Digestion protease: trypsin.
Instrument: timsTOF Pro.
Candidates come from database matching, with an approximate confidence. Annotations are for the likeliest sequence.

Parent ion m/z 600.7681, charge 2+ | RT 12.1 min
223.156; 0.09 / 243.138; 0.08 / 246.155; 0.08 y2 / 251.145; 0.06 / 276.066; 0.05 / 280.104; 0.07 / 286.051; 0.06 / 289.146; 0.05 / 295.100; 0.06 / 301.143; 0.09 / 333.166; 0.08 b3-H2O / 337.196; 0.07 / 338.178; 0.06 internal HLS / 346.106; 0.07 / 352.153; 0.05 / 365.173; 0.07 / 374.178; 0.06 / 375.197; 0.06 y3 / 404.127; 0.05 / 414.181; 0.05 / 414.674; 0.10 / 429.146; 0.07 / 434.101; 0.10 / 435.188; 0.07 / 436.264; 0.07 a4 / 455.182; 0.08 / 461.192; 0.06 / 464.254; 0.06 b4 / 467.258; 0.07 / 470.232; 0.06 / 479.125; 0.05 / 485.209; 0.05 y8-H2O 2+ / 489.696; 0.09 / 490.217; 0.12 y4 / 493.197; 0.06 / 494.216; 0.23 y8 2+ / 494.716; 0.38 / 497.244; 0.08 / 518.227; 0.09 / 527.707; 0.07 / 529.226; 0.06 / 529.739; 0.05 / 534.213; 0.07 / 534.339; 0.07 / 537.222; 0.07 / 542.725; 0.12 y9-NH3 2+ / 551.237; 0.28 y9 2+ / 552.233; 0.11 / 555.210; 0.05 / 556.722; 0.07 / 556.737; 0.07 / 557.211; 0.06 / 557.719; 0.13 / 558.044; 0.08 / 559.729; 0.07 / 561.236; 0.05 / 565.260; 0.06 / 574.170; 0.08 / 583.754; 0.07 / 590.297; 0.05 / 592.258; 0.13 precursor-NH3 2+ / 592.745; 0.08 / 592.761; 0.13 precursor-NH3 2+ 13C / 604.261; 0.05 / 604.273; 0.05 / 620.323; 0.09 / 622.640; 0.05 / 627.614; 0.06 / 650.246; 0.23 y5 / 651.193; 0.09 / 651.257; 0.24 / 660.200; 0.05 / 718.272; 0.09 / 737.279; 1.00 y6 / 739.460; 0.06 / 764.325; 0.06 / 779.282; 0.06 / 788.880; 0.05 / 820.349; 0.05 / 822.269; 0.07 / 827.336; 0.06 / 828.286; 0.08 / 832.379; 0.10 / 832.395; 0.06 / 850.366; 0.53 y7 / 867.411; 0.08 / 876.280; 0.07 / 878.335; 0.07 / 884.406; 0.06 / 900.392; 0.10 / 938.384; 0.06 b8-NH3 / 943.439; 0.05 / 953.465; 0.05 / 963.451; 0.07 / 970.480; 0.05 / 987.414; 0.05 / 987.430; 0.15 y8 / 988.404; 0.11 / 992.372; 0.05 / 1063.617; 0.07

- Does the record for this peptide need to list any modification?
  Yes, it is modified: carbamidomethylation on C6.

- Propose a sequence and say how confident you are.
  VNHLSC[Carbamidomethyl]DEAR
P(correct): 0.99